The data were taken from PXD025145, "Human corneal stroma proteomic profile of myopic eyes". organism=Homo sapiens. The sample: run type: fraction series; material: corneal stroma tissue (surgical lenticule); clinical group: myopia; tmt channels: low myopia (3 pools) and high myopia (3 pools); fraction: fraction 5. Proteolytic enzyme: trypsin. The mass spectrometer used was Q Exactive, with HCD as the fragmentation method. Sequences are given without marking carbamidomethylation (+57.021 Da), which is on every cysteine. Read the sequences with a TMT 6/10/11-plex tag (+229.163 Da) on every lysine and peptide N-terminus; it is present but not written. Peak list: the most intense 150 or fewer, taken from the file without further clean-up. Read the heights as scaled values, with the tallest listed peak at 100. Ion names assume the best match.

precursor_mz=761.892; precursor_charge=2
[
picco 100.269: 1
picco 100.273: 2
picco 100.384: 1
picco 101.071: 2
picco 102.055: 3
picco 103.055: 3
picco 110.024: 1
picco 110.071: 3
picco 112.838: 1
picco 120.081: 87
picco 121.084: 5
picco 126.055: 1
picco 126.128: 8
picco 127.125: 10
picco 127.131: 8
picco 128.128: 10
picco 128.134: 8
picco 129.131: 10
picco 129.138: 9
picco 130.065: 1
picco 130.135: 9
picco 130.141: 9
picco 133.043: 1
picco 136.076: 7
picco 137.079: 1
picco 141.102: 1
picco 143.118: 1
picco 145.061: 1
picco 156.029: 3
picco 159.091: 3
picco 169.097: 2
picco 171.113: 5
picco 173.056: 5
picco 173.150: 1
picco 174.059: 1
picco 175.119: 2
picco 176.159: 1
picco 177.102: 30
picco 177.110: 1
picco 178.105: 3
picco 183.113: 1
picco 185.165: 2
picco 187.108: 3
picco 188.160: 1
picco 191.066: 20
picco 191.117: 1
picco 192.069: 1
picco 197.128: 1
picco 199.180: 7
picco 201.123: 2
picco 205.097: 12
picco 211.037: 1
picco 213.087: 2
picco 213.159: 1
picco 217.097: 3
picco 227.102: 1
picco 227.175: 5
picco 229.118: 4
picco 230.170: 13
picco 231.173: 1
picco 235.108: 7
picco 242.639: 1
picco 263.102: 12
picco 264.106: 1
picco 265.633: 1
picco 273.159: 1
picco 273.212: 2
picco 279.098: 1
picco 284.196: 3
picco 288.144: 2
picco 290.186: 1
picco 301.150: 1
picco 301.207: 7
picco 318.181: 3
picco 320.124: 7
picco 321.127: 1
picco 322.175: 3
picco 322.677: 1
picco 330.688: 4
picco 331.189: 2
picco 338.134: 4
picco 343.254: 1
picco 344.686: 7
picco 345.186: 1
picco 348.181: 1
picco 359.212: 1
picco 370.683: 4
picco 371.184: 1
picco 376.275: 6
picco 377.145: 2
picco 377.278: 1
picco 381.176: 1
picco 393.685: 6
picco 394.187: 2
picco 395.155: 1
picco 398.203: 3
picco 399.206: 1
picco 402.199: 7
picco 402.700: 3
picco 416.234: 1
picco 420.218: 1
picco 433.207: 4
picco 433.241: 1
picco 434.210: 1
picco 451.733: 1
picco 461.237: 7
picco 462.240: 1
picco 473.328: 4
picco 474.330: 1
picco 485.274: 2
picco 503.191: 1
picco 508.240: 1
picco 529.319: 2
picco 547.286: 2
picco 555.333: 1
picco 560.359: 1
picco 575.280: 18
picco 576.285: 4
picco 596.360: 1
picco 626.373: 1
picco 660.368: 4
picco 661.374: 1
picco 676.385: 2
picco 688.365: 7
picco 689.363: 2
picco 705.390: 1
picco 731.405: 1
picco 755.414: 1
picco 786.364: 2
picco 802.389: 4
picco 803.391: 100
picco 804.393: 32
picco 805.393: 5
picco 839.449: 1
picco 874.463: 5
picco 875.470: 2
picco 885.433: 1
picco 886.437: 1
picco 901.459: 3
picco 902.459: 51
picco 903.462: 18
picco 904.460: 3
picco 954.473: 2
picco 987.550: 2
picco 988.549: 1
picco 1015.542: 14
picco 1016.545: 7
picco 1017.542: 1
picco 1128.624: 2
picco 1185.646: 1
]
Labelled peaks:
191.066 → y2
338.134 → y3
395.155 → y4
508.240 → y5
301.207 → b1
461.237 → b2
575.280 → b3
688.365 → b4
803.391 → b5
902.459 → b6
1015.542 → b7
1128.624 → b8
1185.646 → b9
173.056 → y2-18
320.124 → y3-18
377.145 → y4-18
786.364 → b5-17
885.433 → b6-17
273.212 → a1
433.241 → a2
547.286 → a3
660.368 → a4
874.463 → a6
987.550 → a7
143.118 → int(LG-28)
171.113 → int(LG)
177.102 → int(GF-28)
185.165 → int(VI-28)
199.180 → int(IL-28)
201.123 → int(LD-28)
205.097 → int(GF)
213.159 → int(VI)
227.175 → int(IL)
229.118 → int(LD)
235.108 → int(FD-28)
263.102 → int(FD)
284.196 → int(ILG)
318.181 → int(LGF)
433.207 → int(LGFD)
503.191 → int(CNLD)
120.081 → imm F
133.043 → imm C(cam)
230.170 → whole tag
126.128 → reporter ion
127.125 → reporter ion
127.131 → reporter ion
128.128 → reporter ion
128.134 → reporter ion
129.131 → reporter ion
129.138 → reporter ion
130.135 → reporter ion
130.141 → reporter ion
121.084 → imm F 13C
174.059 → y2-18 13C
178.105 → int(GF-28) 13C
192.069 → y2 13C
231.173 → whole tag 13C
264.106 → int(FD) 13C
321.127 → y3-18 13C
434.210 → int(LGFD) 13C
462.240 → b2 13C
576.285 → b3 13C
661.374 → a4 13C
689.363 → b4 13C
804.393 → b5 13C
805.393 → b5 13C2
875.470 → a6 13C
886.437 → b6-17 13C
903.462 → b6 13C
904.460 → b6 13C2
988.549 → a7 13C
1016.545 → b7 13C
1017.542 → b7 13C2
Best hit: ACNLDVILGFDG (prob. 99%)
PTMs: only the fixed ones
Formula: C64[13C]4H108N15[15N]O21S
Calculated monoisotopic mass: 1521.7700 Da
Explained intensity: 81%
Bond coverage: 10 of 11
Organism: Homo sapiens
Observed mass: 1521.769 Da
Order taken from the database: D11-G12